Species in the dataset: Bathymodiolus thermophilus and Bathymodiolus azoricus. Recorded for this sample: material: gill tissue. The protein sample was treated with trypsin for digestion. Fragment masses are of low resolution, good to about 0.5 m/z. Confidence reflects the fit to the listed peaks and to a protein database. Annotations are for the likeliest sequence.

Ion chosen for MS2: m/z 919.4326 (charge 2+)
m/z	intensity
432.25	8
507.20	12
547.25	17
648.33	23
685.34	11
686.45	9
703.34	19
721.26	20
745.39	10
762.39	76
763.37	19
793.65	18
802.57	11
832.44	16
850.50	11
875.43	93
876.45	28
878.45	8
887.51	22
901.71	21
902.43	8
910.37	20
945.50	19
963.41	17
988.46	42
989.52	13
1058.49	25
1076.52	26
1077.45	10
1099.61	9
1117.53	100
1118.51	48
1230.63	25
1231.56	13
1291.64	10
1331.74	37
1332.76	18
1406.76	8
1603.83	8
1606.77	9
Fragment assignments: y4 432.25 | b5 507.20 | y5 547.25 | y6 648.33 | b7-18 703.34 | b7 721.26 | y7-17 745.39 | y7 762.39 | y7 iso1 763.37 | y15^2 802.57 | b8-18 832.44 | b8 850.50 | y8 875.43 | y8 iso1 876.45 | precursor-18^2 910.37 | b9-18 945.50 | b9 963.41 | y9 988.46 | y9 iso1 989.52 | b10-18 1058.49 | b10 1076.52 | b10 iso1 1077.45 | y10-18 1099.61 | y10 1117.53 | y10 iso1 1118.51 | y11 1230.63 | y11 iso1 1231.56 | b12 1291.64 | y12 1331.74 | y12 iso1 1332.76 | b13 1406.76 | y15 1603.83 | b15 1606.77
Putative IDs:
- SM[Oxidation]SGQTIEILNTDAEGR, 0.99
Modifications: oxidation on M2
Formula: C73H124N22O31S
Theoretical neutral mass: 1836.8524 Da
Bond coverage: 11 of 16
Observed mass: 1836.851 Da
Order not shown by the fragments: S1-M2, S3-Q5, A14-E15, G16-R17